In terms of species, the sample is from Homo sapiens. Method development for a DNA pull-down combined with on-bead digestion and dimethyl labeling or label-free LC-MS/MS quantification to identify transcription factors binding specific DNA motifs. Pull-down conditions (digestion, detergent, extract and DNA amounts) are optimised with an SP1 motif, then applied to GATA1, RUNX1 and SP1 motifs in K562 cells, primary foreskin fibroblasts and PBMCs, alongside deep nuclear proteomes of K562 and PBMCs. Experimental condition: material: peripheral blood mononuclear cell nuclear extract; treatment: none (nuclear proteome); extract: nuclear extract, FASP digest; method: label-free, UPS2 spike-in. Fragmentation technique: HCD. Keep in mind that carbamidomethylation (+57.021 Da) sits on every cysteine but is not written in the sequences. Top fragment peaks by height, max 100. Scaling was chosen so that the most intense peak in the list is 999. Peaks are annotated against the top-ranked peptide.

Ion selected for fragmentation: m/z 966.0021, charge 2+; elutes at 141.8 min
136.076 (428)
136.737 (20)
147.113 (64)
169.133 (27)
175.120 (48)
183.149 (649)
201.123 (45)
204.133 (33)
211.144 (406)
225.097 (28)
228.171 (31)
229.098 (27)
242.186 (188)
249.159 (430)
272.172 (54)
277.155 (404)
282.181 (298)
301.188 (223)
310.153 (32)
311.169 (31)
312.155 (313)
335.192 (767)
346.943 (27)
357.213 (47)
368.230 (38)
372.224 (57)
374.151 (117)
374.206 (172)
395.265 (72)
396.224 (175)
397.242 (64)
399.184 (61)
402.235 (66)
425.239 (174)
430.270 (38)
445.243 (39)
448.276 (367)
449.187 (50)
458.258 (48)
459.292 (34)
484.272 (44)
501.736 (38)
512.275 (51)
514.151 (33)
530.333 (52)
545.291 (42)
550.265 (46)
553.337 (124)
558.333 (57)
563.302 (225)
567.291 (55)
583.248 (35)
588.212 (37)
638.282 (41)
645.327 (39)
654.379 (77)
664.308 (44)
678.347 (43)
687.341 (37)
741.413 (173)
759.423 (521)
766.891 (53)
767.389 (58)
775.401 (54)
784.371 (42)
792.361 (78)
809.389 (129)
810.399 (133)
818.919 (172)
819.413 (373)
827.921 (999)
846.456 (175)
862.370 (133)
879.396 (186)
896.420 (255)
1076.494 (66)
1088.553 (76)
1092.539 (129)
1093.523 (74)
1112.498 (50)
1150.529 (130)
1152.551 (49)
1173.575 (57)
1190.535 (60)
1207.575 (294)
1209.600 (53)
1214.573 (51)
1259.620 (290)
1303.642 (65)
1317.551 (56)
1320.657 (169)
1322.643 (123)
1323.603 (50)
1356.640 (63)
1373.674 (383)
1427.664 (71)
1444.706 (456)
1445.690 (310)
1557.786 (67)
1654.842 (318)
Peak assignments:
335.19,y3+ +KTS
448.28,y4+ +I
563.30,y5+ +D
759.42,y7+ +PV
846.46,y8+ +S
1088.55,y10+ +NQ
1259.62,y12+ +GN
1373.67,y13+ +N
687.34,y13++
1444.71,y14+ +A
1557.79,y15+ +I
1654.84,y16+ +P
827.92,y16++
277.16,b2+ +LY
374.21,b3+ +P
558.33,b5+ +IA
430.27,y4-H2O+
545.29,y5-H2O+
741.41,y7-H2O+
1356.64,y13-NH3+
1427.66,y14-NH3+
818.92,y16-H2O++
819.41,y16-NH3++
249.16,a2+
530.33,a5+
183.15,PI-CO internal
211.14,PI internal
242.19,IK internal
282.18,PIA internal
312.16,PVD internal
357.21,DIK internal
396.22,PIAN internal
399.18,SPVD internal
425.24,PVDI internal
445.24,YPIA internal
458.26,DIKT internal
553.34,PVDIK internal
567.29,PIANGN internal
654.38,PVDIKT internal
136.08,immonium Y
First choice: LYPIANGNNQSPVDIKTS - secure, 99%
Formula: C84H135N23O29
Monoisotopic mass: 1929.9796 Da
Error: +5.2 ppm
Source protein: Carbonic anhydrase 1 (CA1, P00915)
Protein positions: 20-37
Neutral mass: 1929.990 Da